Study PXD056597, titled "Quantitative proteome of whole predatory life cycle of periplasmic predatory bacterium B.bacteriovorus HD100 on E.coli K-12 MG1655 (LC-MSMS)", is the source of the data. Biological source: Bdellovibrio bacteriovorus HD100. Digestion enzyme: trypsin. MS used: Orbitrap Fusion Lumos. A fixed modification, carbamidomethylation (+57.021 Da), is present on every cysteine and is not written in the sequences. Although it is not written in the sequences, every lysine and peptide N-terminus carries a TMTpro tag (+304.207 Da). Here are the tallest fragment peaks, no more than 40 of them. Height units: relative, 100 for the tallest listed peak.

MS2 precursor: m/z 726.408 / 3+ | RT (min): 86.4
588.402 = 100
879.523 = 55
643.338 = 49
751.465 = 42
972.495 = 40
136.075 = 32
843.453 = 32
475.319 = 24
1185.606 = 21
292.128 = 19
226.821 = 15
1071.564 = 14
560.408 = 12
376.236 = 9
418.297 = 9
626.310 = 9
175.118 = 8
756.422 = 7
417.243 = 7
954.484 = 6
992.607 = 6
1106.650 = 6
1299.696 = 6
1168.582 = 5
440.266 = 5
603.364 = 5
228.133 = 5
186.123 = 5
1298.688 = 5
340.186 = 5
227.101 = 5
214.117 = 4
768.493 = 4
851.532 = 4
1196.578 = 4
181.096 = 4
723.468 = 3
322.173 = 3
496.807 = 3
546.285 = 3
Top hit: LGIYQINVESLPELER - 99%
Mods: only the fixed ones | Share of listed intensity explained: 92% | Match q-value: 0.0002 | Protein match: Diaminopimelate decarboxylase (lysA, Q6MM66) | Protein's organism: Bdellovibrio bacteriovorus
Peaks accounted for: 175.118 = y1; 417.243 = y3; 546.285 = y4; 643.338 = y5; 322.173 = y5^2; 756.422 = y6; 843.453 = y7; 972.495 = y8; 1071.564 = y9; 1185.606 = y10; 1298.688 = y11; 418.297 = b1; 475.319 = b2; 588.402 = b3; 751.465 = b4; 879.523 = b5; 992.607 = b6; 1106.650 = b7; 626.310 = y5-NH3; 954.484 = y8-H2O; 1168.582 = y10-NH3; 560.408 = a3; 723.468 = a4; 851.532 = a5; 186.123 = NV-CO internal; 214.117 = NV internal; 227.101 = PE internal; 228.133 = IN internal; 292.128 = YQ internal; 340.186 = LPE internal; 136.075 = imm Y; 1299.696 = y11 isotope